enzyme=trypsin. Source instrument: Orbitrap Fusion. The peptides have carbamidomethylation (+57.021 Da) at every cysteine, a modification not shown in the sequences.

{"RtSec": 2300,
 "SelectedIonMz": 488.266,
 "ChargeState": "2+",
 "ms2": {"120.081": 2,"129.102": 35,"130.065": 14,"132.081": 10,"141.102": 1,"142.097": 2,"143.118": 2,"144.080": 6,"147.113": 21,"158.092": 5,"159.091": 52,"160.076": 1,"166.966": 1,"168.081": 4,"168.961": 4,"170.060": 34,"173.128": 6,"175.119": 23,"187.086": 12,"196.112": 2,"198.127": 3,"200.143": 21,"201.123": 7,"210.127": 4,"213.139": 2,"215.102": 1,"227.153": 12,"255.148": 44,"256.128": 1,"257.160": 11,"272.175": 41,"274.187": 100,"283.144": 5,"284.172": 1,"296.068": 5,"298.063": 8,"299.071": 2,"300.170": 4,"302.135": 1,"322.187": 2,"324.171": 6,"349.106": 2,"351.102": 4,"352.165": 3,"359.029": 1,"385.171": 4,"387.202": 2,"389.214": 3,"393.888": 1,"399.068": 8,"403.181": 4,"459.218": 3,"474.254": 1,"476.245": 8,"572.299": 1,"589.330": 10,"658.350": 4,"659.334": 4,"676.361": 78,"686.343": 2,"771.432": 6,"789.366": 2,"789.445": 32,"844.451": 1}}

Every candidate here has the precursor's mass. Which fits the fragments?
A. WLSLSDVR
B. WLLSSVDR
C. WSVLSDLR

A; WLSLSDVR.

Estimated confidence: 0.99
Annotated peaks: 274.187 [y2], 676.361 [y6], 159.091 [imm. W], 272.175 [a2], 789.445 [y7], 175.119 [y1], 257.160 [y2-NH3], 589.330 [y5], 476.245 [y4], 201.123 [internal LS], 173.128 [internal LS-CO], 771.432 [y7-H2O], 158.092 [y1-NH3], 658.350 [y6-H2O], 659.334 [y6-NH3], 403.181 [internal SLSD], 300.170 [b2], 389.214 [y3], 459.218 [y4-NH3], 387.202 [b3], 302.135 [internal SDV], 572.299 [y5-NH3], 215.102 [internal DV]